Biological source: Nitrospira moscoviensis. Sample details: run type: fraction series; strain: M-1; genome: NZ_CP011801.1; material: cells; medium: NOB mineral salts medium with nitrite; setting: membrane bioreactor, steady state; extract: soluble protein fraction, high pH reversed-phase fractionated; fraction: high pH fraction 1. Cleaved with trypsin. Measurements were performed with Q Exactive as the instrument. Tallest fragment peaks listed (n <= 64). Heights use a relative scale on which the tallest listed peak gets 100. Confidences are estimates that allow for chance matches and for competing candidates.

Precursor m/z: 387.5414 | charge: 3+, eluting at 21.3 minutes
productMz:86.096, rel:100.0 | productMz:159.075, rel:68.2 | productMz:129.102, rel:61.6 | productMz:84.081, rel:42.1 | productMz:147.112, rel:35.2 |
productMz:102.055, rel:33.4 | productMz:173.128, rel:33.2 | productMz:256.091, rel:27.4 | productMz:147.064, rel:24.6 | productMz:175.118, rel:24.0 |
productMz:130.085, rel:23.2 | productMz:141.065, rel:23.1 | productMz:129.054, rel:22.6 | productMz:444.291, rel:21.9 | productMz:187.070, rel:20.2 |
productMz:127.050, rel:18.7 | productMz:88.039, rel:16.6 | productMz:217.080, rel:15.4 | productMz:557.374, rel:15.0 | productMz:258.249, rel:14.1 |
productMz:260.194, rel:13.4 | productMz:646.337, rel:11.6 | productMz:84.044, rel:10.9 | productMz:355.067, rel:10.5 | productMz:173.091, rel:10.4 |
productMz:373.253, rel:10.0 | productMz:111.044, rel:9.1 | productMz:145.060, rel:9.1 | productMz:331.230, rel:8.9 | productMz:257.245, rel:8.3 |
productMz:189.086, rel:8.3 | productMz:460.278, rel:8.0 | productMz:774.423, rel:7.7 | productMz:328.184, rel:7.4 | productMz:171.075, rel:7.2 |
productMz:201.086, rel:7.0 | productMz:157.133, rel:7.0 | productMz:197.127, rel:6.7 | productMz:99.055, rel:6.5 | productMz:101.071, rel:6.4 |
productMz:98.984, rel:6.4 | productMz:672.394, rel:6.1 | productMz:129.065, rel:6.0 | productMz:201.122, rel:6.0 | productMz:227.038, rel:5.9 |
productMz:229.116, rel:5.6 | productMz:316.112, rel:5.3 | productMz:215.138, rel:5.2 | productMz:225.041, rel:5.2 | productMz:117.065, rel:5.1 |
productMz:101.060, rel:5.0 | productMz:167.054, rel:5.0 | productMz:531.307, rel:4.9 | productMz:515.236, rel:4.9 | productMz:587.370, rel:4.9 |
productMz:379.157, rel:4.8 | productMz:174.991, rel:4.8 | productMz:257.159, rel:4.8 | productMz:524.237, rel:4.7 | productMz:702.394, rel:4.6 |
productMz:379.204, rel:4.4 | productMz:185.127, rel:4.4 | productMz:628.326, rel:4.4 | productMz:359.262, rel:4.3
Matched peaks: y_1+ +K = 147.112, y_2+ +I = 260.194, y_3+ +A = 331.230, y_4+ +E = 460.278, y_5+ +A = 531.307, y_6+ +D = 646.337, y_7+ +K = 774.423, b_2+ +DA = 187.070, y_1-H2O+ = 129.102, y_1-NH3+ = 130.085, y_6-H2O+ = 628.326, y_7-NH3++ = 379.204, a_1+ = 88.039, a_2+ = 159.075, internal-DAE = 316.112, immonium E-H2O = 84.044, immonium K-NH3 = 84.081, immonium L/I = 86.096, immonium E = 102.055
Best match: DATVKDAEAIK
Estimated confidence: 99%
PTMs: none; Intensity explained: 51%; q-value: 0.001; Source protein: Sulfurtransferase (NITMOv2_3597, A0A0K2GGM9); Position in protein: 205-215; Species: Nitrospira moscoviensis; Observed mass: 1159.602 Da; Stretches of unproven order: D1-A2, T3-V4